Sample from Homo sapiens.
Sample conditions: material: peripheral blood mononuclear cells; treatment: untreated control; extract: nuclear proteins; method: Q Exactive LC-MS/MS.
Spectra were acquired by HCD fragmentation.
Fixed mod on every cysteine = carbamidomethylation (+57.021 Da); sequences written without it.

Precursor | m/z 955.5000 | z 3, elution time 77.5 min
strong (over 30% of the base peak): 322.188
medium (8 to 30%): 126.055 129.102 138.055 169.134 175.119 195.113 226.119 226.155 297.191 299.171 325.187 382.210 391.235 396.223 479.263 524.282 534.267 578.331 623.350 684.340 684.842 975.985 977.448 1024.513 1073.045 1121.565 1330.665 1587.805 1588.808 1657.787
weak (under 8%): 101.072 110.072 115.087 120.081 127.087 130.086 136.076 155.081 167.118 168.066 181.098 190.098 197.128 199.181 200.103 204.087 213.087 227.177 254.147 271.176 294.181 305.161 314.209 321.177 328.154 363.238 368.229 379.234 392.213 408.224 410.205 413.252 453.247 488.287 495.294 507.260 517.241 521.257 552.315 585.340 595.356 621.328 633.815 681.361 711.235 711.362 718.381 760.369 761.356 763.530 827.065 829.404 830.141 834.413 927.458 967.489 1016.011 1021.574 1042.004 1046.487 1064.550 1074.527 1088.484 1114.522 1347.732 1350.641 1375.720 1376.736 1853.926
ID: AGPVQAVPPPPPVPTEPKQPTEEEASSK [90%]
Mods: none | Chemical formula: C127H202N32O43 | Error: +6.2 ppm | Protein's organism: Homo sapiens | Measured neutral mass: 2863.478 Da
Annotation: 321.18 is y3 +SSK; 392.21 is y4 +A; 521.26 is y5 +E; 977.45 is y9; 1330.67 is y12 +PKQ; 1657.79 is y15 +PTE; 829.40 is y15^2; 1853.93 is y17 +PV; 927.46 is y17^2; 975.99 is y18^2 +P; 1024.51 is y19^2 +P; 1073.05 is y20^2 +P; 1121.57 is y21^2 +P; 226.12 is b3 +AGP; 325.19 is b4 +V; 453.25 is b5 +Q; 524.28 is b6 +A; 623.35 is b7 +V; 129.10 is y1-H2O; 130.09 is y1-NH3; 1088.48 is y10-NH3; 967.49 is y18-NH3^2; 1016.01 is y19-NH3^2; 507.26 is b6-NH3; 101.07 is a2; 297.19 is a4; 595.36 is a7; 294.18 is int VPP; 299.17 is int VQA; 382.21 is int GPVQ; 391.24 is int VPPP; 396.22 is int PVQA; 488.29 is int PPPPV; 495.29 is int PVQAV; 552.32 is int PKQPT; 585.34 is int PPPPPV; 621.33 is int PPVPTE; 681.36 is int PTEPKQ